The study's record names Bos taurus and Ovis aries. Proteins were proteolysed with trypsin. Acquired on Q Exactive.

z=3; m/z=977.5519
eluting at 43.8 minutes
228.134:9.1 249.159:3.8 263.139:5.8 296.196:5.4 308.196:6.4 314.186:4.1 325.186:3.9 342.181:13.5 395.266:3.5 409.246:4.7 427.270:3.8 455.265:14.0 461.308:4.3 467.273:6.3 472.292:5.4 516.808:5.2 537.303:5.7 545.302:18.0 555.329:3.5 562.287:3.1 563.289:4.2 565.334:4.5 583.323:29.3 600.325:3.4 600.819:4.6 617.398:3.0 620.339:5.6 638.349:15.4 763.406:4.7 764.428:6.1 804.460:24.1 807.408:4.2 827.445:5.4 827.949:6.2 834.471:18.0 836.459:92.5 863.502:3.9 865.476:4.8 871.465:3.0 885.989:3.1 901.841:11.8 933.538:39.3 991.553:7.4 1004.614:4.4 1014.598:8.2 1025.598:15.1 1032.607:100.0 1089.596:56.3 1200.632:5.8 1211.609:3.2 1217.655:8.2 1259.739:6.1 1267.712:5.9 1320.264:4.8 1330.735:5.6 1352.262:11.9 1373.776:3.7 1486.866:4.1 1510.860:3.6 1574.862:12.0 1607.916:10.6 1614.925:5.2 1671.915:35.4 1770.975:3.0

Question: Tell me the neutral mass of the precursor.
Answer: 2929.634 Da, calculated as (m/z − 1.00728) × 3.

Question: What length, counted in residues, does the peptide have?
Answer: The peptide has 27 residues.

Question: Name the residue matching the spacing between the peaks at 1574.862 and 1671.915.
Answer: gap=97.053; residue=proline (P); residue mass=97.053

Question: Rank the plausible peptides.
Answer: NIPPLTQTPVVVPPFLQPEVM[Oxidation]GVSKVK [0.99]

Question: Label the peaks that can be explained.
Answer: 461.308 [y4] | 617.398 [y6] | 863.502 [y8] | 1089.596 [y10] | 545.302 [y10^2] | 1217.655 [y11] | 1330.735 [y12] | 1574.862 [y14] | 1671.915 [y15] | 836.459 [y15^2] | 1770.975 [y16] | 885.989 [y16^2] | 1352.262 [y25^2] | 901.841 [y25^3] | 228.134 [b2] | 325.186 [b3] | 764.428 [b7] | 865.476 [b8] | 1259.739 [b12] | 1025.598 [y10-CH4SO] | 1200.632 [y11-NH3] | 600.325 [y11-H2O^2] | 600.819 [y11-NH3^2] | 1510.860 [y14-CH4SO] | 1607.916 [y15-CH4SO] | 804.460 [y15-CH4SO^2] | 827.949 [y15-NH3^2] | 1320.264 [y25-CH4SO^2] | 296.196 [PVV internal] | 308.196 [IPP internal] | 342.181 [PPF internal] | 395.266 [PVVV internal] | 409.246 [PPLT internal] | 455.265 [PPFL internal] | 537.303 [PPLTQ internal] | 583.323 [PPFLQ internal] | 638.349 [PPLTQT internal]